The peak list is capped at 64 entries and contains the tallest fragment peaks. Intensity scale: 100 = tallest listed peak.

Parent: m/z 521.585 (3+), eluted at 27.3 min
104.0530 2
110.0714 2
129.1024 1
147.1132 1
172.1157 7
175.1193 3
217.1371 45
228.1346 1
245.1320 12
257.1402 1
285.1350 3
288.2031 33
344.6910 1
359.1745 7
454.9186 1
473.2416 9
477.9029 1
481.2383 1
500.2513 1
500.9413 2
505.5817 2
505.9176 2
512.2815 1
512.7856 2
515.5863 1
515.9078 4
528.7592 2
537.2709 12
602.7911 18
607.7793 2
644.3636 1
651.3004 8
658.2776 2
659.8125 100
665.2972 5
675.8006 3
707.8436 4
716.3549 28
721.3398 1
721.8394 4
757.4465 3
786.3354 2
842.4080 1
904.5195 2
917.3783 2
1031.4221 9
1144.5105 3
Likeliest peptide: MLNMQGAEERDIR - near certain
Modified residues: none | Chemical formula: C62H107N21O22S2 | Calculated monoisotopic mass: 1561.7341 Da | Explained intensity: 81% | Bonds covered: 8 of 12
What each peak is:
104.0530 2 immonium M
110.0714 2 n/a
129.1024 1 n/a
147.1132 1 n/a
172.1157 7 n/a
175.1193 3 y(1)
217.1371 45 a(2)
228.1346 1 int(LN)
245.1320 12 b(2)
257.1402 1 n/a
285.1350 3 n/a
288.2031 33 y(2)
344.6910 1 y(5) 2+
359.1745 7 b(3)
454.9186 1 n/a
473.2416 9 y(8) 2+
477.9029 1 y(12) 3+
481.2383 1 n/a
500.2513 1 n/a
500.9413 2 n/a
505.5817 2 n/a
505.9176 2 n/a
512.2815 1 n/a
512.7856 2 n/a
515.5863 1 p-H2O 3+
515.9078 4 p-NH3 3+
528.7592 2 y(9)-NH3 2+
537.2709 12 y(9) 2+
602.7911 18 y(10) 2+
607.7793 2 n/a
644.3636 1 n/a
651.3004 8 y(11)-NH3 2+
658.2776 2 n/a
659.8125 100 y(11) 2+
665.2972 5 n/a
675.8006 3 n/a
707.8436 4 y(12)-NH3 2+
716.3549 28 y(12) 2+
721.3398 1 n/a
721.8394 4 n/a
757.4465 3 n/a
786.3354 2 n/a
842.4080 1 n/a
904.5195 2 n/a
917.3783 2 n/a
1031.4221 9 n/a
1144.5105 3 n/a

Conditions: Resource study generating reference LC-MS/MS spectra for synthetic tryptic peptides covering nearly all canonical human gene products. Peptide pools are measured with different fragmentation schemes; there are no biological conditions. The sample: run type: standard. Peptides were fragmented with HCD. No biological sample was used; the peptides were synthesised.